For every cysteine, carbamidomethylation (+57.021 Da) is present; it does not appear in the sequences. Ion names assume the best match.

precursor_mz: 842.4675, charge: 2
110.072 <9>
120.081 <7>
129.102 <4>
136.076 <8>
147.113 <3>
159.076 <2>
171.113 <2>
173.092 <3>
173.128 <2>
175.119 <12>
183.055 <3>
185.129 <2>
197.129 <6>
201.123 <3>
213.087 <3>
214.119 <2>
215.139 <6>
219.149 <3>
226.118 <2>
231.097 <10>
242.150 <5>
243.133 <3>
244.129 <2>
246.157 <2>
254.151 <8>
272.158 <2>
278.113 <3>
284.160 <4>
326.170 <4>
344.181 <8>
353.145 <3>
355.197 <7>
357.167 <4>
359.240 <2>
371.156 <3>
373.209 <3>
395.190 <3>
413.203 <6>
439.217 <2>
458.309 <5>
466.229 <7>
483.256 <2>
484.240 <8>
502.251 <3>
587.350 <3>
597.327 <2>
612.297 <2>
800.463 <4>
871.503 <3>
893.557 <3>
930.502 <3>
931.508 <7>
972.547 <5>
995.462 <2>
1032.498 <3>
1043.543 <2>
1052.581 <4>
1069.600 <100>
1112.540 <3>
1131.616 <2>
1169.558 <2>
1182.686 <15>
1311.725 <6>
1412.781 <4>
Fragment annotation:
y10 1069.600
y11 1182.686
y1 175.119
internal-TE 231.097
b5-18 484.240
b3-18 254.151
internal-ITE 344.181
b4-18 355.197
internal-IT-18 197.129
internal-IT 215.139
y12 1311.725
y9 972.547
y4 458.309
internal-ITE-18 326.170
y13 1412.781
y10-17 1052.581
y7 800.463
y8 871.503
internal-TA 173.092
b4 373.209
internal-TE-18 213.087
b5 502.251
internal-SI 201.123
y5 587.350
internal-EL 243.133
internal-LA 185.129
b2 159.076
internal-PTANVE 612.297
internal-SI-28 173.128
y3 359.240
b6-18 597.327
b3 272.158
internal-NV 214.119
internal-PTANV 483.256
y2 246.157
Likeliest peptide: ASITELPTANVEVLAR
Certainty: 0.99
Lower-ranked matches: none in contention
Modified residues: none | Formula: C73H126N20O25 | Precursor mass error: +0.1 ppm | Matched intensity: 70% | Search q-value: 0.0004 | From protein: Dedicator of cytokinesis protein 7 (A0A5Q0TYY8) | Location: 780-795 | Measured neutral mass: 1682.920 Da

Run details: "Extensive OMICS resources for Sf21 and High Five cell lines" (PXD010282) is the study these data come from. Species in the dataset: Spodoptera frugiperda and Trichoplusia ni. The sample: strain: Sf21; material: cells; extract: tryptic peptides, high pH reversed-phase prefractionated; method: MaxQuant Andromeda peak list, HCD FTMS. The proteins had been digested by trypsin. Multiply charged fragments may be listed at their singly charged m/z, since the data were charge-deconvoluted.